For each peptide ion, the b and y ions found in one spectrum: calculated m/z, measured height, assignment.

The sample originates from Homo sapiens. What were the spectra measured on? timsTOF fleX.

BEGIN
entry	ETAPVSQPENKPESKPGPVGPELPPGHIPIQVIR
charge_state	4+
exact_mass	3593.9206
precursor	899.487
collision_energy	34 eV
peak_mz,Height,assignment
302.13,96,b3
488.31,75,y8(2+)
515.33,51,y4
613.87,89,y11(2+)
725.47,65,y6
783.46,100,y14(2+)
811.90,39,b15(2+)
838.55,11,y7
1128.56,59,b22(2+)
1185.10,78,b23(2+)
END

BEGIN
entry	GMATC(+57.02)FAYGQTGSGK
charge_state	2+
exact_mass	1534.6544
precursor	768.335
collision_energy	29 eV
peak_mz,Height,assignment
260.11,33,b3
291.17,4,y3
361.15,29,b4
449.24,31,y5
521.18,67,b5
577.29,21,y6
634.32,99,y7
668.25,24,b6
739.29,14,b7
797.38,100,y8
868.42,45,y9
902.35,31,b8
959.38,43,b9
1015.48,36,y10
1087.43,25,b10
1175.52,59,y11
1188.48,25,b11
1245.50,5,b12
1276.56,32,y12
1332.53,21,b13
1347.60,12,y13
END

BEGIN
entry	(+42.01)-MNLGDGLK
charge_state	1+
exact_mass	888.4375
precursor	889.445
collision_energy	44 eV
peak_mz,Height,assignment
260.20,89,y2
288.10,86,b2
458.21,55,b4
489.27,100,y5
602.35,82,y6
630.26,89,b6
716.39,55,y7
743.34,72,b7
END